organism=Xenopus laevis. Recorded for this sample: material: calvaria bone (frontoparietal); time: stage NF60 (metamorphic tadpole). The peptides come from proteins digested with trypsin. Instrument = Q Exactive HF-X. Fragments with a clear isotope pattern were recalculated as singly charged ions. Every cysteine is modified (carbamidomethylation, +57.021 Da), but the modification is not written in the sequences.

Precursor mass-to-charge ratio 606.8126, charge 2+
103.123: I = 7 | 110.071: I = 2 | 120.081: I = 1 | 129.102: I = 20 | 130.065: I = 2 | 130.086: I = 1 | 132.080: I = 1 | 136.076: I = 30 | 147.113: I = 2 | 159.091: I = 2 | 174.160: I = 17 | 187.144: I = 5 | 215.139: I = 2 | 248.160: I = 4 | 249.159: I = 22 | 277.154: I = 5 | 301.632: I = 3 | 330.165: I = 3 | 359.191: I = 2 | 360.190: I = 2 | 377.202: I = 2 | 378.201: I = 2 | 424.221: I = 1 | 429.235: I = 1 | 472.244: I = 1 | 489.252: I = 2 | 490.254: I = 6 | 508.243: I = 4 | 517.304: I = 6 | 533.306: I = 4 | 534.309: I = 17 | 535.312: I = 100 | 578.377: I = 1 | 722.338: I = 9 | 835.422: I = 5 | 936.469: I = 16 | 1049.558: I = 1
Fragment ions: {"147.11": "y(1) +K", "248.16": "y(2) +T", "377.20": "y(3) +E", "508.24": "y(4) +M", "722.34": "y(6) +DV", "835.42": "y(7) +I", "936.47": "y(8) +T", "1049.56": "y(9) +L", "277.15": "b(2) +YL", "378.20": "b(3) +T", "129.10": "y(1)-H2O", "130.09": "y(1)-NH3", "359.19": "y(3)-H2O", "360.19": "b(3)-H2O", "249.16": "a(2)", "330.17": "int(TID)", "429.24": "int(TIDV)", "136.08": "Imm-Y"}
Putative IDs:
1. YLTIDVMETK, probability 99%
Elemental formula: C54H89N11O18S
Monoisotopic mass: 1211.6108 Da
Intensity explained: 42%
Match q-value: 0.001
Precursor neutral mass: 1211.611 Da
Residues whose order the peaks leave open: D5-V6